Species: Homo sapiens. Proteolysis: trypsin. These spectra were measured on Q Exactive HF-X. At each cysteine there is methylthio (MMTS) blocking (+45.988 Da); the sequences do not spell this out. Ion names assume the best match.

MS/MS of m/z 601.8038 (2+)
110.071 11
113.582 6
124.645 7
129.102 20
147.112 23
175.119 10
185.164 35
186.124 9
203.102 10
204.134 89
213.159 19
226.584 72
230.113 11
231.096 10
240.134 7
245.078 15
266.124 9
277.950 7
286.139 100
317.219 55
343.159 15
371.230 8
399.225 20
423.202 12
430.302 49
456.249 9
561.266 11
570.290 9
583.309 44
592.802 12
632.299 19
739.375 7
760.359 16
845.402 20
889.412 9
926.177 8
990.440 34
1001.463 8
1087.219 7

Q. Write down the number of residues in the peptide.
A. The peptide has 10 residues.

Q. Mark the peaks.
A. y1 +R = 175.119, y4 +EQE = 561.266, y5 +A = 632.299, y6 +Q = 760.359, y7 +E = 889.412, y8 +T = 990.440, b2 +VL = 213.159, a2 = 185.164, parent-H2O++ = 592.802

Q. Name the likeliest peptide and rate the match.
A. {"VLTEQAEQER": 0.99}

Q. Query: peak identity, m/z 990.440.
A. The ion observed at m/z 990.440 is y8. It represents the last 8 residues (TEQAEQER), charge 1+.

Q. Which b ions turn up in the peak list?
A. b2.

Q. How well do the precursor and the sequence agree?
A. Calculated m/z 601.8042 implies an error of -0.7 ppm.